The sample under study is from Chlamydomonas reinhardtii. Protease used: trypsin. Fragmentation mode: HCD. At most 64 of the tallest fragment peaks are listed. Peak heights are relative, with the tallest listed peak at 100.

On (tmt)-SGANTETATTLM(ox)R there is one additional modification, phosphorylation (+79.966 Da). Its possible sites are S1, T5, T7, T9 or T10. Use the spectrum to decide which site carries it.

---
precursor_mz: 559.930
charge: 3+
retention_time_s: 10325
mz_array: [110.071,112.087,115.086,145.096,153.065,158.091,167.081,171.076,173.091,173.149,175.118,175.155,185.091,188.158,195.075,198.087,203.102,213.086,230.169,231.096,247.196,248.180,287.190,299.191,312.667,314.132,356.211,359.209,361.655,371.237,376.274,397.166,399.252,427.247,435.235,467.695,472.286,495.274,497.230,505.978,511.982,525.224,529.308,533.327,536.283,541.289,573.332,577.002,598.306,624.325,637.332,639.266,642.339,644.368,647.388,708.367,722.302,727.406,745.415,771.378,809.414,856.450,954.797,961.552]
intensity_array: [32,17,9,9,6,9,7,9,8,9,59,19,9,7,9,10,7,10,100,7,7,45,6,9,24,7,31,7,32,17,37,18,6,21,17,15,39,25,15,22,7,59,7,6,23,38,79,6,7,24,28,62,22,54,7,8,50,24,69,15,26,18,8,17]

The modification resides on S1; written in full, (tmt)-S(ph)GANTETATTLM(ox)R. ion(s): b1 at 397.166, b3 at 525.224 and b4 at 639.266 | fits: S1 | does not fit: T5. Checked against b3 at 525.224, b4 at 639.266 and y7 at 809.414: S1 fits, no fit for T7. The observation of b3 at 525.224, y5 at 637.332 and b4 at 639.266 is consistent with S1 and inconsistent with T9.

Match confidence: very strong, 99%
Ions assigned: 175.118: y1 +R | 435.235: y3 +LM(ox) | 536.283: y4 +T | 637.332: y5 +T | 708.367: y6 +A | 809.414: y7 +T | 397.166: b1 +(tmt)-S(ph) | 525.224: b3 +GA | 639.266: b4 +N | 158.091: y1-NH3 | 153.065: y2-NH3^2 | 371.237: y3-CH4SO | 472.286: y4-CH4SO | 573.332: y5-CH4SO | 644.368: y6-CH4SO | 745.415: y7-CH4SO | 356.211: b2-H3PO4 | 427.247: b3-H3PO4 | 541.289: b4-H3PO4 | 642.339: b5-H3PO4 | 722.302: b5-H2O | 771.378: b6-H3PO4 | 497.230: a3 | 112.087: Imm-R-NH3 | 230.169: tag ion